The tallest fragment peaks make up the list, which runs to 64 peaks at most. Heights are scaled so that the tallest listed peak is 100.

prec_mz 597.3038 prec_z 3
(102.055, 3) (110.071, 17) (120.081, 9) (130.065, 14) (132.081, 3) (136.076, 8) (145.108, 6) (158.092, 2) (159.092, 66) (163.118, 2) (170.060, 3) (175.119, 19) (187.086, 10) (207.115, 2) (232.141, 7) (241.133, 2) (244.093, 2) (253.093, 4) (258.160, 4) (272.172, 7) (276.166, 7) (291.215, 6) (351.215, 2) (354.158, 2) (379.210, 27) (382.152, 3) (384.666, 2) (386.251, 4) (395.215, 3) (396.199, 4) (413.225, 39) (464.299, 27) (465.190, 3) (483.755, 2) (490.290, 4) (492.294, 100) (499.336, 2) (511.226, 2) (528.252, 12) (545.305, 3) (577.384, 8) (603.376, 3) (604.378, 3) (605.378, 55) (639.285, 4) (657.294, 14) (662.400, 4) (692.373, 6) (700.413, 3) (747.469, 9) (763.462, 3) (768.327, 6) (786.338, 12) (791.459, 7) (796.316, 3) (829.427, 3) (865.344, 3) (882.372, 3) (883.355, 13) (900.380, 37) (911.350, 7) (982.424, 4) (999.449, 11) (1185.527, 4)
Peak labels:
- imm. E, 102.055
- imm. H, 110.071
- imm. F, 120.081
- cleaved tag, 145.108
- y1-NH3+, 158.092
- imm. W, 159.092
- y1+, 175.119
- y3++, 207.115
- b1+, 232.141
- internal NE, 244.093
- internal DH, 253.093
- y2+, 276.166
- a2+, 351.215
- b2+, 379.210
- y6-H2O++, 384.666
- y3-H2O+, 395.215
- y3-NH3+, 396.199
- y3+, 413.225
- a3+, 464.299
- b3+, 492.294
- y4-NH3+, 511.226
- y4+, 528.252
- a4+, 577.384
- b4+, 605.378
- y5-H2O+, 639.285
- y5+, 657.294
- a5+, 763.462
- y6-H2O+, 768.327
- y6+, 786.338
- b5+, 791.459
- y7-H2O+, 882.372
- y7-NH3+, 883.355
- y7+, 900.380
- y8-NH3+, 982.424
- y8+, 999.449
- y9+, 1185.527
Peptide call: [iTRAQ4plex]-SFLIWVNEEDHTR
Assignment confidence: high
Other candidates: none close
Elemental formula: C78[13C]3H120N21[15N]O24
Share of listed intensity explained: 81%
Bonds covered: 12 of 12
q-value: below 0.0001
From protein: Creatine kinase U-type, mitochondrial (Ckmt1, P30275)
Taxon: Mus musculus
Neutral mass: 1788.890 Da

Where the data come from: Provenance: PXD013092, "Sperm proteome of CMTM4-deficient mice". The sample was taken from Mus musculus. Sample conditions: material: sperm; itraq mix: Cmtm4 knockout and wild type. Cleaved with trypsin. Note that the instrument was Q Exactive.